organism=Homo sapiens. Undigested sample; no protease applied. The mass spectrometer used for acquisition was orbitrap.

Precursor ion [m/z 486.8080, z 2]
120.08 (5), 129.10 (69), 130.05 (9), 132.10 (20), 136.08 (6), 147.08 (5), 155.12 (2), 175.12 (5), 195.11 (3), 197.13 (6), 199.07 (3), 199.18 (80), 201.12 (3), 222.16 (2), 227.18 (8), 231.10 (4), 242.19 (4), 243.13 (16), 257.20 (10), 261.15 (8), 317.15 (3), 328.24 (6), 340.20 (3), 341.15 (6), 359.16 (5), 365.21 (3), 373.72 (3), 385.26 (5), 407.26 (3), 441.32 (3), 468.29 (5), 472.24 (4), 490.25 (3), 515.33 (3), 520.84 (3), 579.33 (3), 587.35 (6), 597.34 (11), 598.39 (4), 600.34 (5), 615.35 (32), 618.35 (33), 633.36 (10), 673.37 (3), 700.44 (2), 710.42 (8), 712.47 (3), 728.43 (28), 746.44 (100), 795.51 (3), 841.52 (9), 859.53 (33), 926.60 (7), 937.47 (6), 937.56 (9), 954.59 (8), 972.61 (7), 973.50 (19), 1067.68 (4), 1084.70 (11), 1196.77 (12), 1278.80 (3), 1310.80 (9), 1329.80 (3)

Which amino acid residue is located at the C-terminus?
L/I, leucine or isoleucine.

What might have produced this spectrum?
LIKKAGTEL (99%)

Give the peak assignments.
y1 (132.10) | y2 (261.15) | y5 (490.25) | y6 (618.35) | y7 (746.44) | y7++ (373.72) | y8 (859.53) | b2 (227.18) | b4++ (242.19) | b7 (712.47) | b8 (841.52) | y2-H2O (243.13) | y5-H2O (472.24) | y6-H2O (600.34) | y7-H2O (728.43) | y7-NH3++ (365.21) | a2 (199.18) | p (972.61) | int(TE) (231.10) | int(KK) (257.20) | int(KKA) (328.24) | int(AGTE) (359.16) | int(KKAG) (385.26) | int(IKKA) (441.32)

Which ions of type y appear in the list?
y1, y2, y5, y6, y7 and y8.

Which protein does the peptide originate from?
Apolipoprotein A-II (APOA2, P02652), residues 75 to 83.

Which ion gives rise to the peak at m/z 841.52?
Peak at m/z 841.52, assigned b8: the first 8 residues (LIKKAGTE), charge 1+.

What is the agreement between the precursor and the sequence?
That is an error of -0.1 ppm, since the calculated m/z is 486.8080.